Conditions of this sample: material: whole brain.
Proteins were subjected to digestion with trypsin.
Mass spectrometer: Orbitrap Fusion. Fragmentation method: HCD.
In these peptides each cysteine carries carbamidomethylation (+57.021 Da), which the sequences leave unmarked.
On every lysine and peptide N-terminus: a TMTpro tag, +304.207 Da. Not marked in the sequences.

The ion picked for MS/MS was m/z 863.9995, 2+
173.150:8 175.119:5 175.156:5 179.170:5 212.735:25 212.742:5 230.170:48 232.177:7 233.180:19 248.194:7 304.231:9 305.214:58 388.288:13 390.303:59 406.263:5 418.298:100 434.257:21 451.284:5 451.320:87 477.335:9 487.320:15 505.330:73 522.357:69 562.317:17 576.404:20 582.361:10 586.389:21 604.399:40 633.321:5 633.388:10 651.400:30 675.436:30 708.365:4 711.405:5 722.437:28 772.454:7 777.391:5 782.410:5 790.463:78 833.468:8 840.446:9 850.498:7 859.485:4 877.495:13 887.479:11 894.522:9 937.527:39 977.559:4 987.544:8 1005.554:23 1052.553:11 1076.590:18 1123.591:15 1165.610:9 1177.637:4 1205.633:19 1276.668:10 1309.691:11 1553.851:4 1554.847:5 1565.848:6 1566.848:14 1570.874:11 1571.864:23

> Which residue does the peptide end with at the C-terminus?
Lysine, K.

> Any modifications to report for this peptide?
No modification to report.

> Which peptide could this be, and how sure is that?
LSVADSQAEAK (90%)

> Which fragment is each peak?
b1 418.298, y1 451.320, b5 790.463, b2 505.330, y2 522.357, a1 390.303, tag ion 305.214, b3 604.399, y6 937.527, b4 675.436, y3 651.400, y4 722.437, b7 1005.554, b3-H2O 586.389, a3 576.404, b9 1205.633, b8 1076.590, b2-H2O 487.320, y8 1123.591, b6 877.495, y7 1052.553, y10 1309.691, b10 1276.668, y3-H2O 633.388, a2 477.335, b7-H2O 987.544, y5-NH3 833.468, b5-H2O 772.454, y5 850.498, b6-H2O 859.485, a9 1177.637, a7 977.559

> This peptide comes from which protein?
Stalled ribosome sensor GCN1 (Gcn1, F1LRI5), residues 499 to 509.

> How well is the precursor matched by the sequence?
The calculated m/z is 863.9952, so the error is +5.0 ppm.

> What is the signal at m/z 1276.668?
Peak at m/z 1276.668, assigned b10: the first 10 residues (LSVADSQAEA), charge 1+.